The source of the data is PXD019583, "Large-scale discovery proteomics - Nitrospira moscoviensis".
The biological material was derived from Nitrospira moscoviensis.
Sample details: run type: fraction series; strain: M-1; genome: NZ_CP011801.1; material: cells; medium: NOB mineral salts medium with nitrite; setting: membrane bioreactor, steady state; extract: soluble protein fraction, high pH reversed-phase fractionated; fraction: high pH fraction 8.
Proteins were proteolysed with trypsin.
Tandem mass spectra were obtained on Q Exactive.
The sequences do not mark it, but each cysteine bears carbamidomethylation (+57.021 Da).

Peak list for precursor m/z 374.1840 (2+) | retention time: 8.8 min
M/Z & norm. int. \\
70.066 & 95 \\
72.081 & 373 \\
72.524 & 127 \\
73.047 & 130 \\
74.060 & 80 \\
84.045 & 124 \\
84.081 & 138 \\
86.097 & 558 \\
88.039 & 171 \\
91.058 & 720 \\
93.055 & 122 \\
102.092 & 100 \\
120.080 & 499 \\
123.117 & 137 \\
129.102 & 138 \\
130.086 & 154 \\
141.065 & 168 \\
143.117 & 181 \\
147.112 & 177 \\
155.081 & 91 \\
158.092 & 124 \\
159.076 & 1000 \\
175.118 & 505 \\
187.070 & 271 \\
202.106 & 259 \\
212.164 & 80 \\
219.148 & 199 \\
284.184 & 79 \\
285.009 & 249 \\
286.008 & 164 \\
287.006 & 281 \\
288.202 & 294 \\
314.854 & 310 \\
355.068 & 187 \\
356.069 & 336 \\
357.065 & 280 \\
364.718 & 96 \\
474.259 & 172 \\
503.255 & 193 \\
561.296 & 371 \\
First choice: DASGELR - 99%
Mods: none
Formula: C29H50N10O13
Mass error: -3.3 ppm
Bonds covered: 3 of 6
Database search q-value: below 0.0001
Taxon: Nitrospira moscoviensis
Neutral mass: 746.353 Da
Order taken from the database: D1-A2, S3-E5
Fragment matches: {"84.045": "imm E-H2O", "86.097": "imm L/I", "88.039": "a1", "158.092": "y1-NH3", "159.076": "a2", "175.118": "y1", "187.070": "b2", "288.202": "y2", "561.296": "y5"}